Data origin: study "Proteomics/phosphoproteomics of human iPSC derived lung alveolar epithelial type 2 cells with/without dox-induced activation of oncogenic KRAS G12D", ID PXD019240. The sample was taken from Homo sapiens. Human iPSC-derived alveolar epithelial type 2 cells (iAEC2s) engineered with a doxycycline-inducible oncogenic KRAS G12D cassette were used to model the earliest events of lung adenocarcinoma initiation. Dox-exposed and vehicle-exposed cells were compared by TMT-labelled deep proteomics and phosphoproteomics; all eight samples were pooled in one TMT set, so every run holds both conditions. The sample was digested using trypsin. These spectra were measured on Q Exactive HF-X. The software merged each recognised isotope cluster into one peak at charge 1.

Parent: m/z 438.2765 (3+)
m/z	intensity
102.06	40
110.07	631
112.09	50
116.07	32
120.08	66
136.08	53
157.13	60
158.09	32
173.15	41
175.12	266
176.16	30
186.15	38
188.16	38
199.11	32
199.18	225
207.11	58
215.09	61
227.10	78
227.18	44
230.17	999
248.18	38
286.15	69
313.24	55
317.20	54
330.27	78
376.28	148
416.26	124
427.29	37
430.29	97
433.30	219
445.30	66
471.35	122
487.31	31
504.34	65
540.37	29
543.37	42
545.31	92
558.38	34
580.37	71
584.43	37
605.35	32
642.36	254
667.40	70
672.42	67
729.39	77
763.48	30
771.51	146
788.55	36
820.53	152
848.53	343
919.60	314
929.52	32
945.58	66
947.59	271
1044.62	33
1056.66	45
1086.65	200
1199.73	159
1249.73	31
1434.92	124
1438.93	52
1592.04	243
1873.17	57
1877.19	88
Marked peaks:
175.12 → y1
416.26 → y3
545.31 → y4
642.36 → y5
729.39 → y6
1086.65 → y7
1199.73 → y8
227.18 → b2
584.43 → b3
158.09 → y1-NH3
286.15 → y2-NH3
199.18 → a2
540.37 → int. LK[TMT6plex]S-H2O
558.38 → int. LK[TMT6plex]S
102.06 → E immonium
112.09 → R-NH3 immonium
230.17 → tag ion
Possible sequences:
1. ILK[TMT6plex]SPEIQR, almost certain, 99%
Modified residues: a TMT 6/10/11-plex tag on K3; Formula: C56[13C]4H106N15[15N]O16; Monoisotopic mass: 1311.8077 Da; Matched intensity: 37%; Bonds covered: 7 of 8; Protein: Large ribosomal subunit protein uL4 (RPL4, P36578); Protein's organism: Homo sapiens; Stretches of unproven order: I7-Q8